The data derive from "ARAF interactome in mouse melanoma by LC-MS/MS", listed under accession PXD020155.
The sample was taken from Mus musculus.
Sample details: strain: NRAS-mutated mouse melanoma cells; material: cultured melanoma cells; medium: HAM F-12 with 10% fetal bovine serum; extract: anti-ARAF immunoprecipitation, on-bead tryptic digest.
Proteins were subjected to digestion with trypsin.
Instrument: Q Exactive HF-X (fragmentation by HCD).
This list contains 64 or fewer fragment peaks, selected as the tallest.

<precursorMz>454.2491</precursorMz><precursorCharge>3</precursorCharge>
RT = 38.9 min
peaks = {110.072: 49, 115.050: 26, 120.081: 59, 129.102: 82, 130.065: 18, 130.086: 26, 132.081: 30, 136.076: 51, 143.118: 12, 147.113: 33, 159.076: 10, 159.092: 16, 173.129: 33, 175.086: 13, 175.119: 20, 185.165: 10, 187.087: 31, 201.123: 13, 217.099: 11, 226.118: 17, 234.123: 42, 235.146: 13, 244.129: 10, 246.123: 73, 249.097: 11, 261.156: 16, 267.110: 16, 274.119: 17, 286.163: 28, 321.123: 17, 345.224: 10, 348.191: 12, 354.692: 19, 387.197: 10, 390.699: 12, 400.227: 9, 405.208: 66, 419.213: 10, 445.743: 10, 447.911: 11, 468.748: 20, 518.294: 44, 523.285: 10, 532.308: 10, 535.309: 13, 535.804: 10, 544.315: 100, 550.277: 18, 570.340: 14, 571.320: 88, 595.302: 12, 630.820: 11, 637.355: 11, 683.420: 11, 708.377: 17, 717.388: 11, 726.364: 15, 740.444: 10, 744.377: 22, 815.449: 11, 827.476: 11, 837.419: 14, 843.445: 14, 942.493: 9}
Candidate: SWGRVGTVIGSNK
Posterior probability: 99%
Molecular formula: C59H97N19O18; Cleavages seen: 8 of 12; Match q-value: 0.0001; Protein: Poly [ADP-ribose] polymerase (Parp1, Q921K2); Organism: Mus musculus; Neutral mass: 1359.725 Da; Order taken from the database: G3-T7
Assigned peaks: 129.102: y1-H2O | 130.086: y1-NH3 | 147.113: y1 | 159.092: imm. W | 244.129: y2-NH3 | 246.123: a2 | 261.156: y2 | 274.119: b2 | 348.191: y3 | 387.197: y4-H2O | 405.208: y4 | 518.294: y5 | 535.309: y11-H2O++ | 535.804: y11-NH3++ | 544.315: y11++ | 637.355: y12++ | 726.364: b7-H2O | 744.377: b7 | 815.449: a8 | 843.445: b8
Probably mixed in: NFYVEHPEVAR (3+, m/z 454.23): 175.119: y1 | 345.224: y3 | 571.320: y5 | 708.377: y6 | 837.419: y7